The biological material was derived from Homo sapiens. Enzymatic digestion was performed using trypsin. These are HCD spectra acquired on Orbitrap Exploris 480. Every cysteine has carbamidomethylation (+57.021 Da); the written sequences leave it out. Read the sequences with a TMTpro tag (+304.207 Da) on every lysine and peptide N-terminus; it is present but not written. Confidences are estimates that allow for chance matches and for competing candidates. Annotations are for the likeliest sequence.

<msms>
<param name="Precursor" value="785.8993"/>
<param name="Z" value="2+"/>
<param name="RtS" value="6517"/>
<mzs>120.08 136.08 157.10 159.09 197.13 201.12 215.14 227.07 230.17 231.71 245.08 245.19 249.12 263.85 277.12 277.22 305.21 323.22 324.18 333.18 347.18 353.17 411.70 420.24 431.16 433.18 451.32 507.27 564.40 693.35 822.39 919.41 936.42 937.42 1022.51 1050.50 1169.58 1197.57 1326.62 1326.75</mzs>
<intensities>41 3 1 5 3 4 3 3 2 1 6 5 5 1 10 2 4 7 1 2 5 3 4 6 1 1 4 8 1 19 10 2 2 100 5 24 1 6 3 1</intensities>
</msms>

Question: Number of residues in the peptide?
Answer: Its length is 10 residues.

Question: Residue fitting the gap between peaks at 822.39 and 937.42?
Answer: Difference 115.03, in line with aspartate (D) (residue mass 115.03).

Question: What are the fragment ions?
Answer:
245.19 → y2 +LL
420.24 → b1 +D
507.27 → b2 +S
693.35 → b3 +W
822.39 → b4 +E
937.42 → b5 +D
1050.50 → b6 +I
1197.57 → b7 +F
1326.62 → b8 +E
919.41 → b5-18
1022.51 → a6
1169.58 → a7
227.07 → ED-18 internal
245.08 → ED internal
249.12 → FE-28 internal
277.12 → FE internal
431.16 → WED internal
120.08 → Imm-F
159.09 → Imm-W
305.21 → intact tag

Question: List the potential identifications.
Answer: {"DSWEDIFELL": "confident, 99%"}

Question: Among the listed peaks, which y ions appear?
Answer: y2.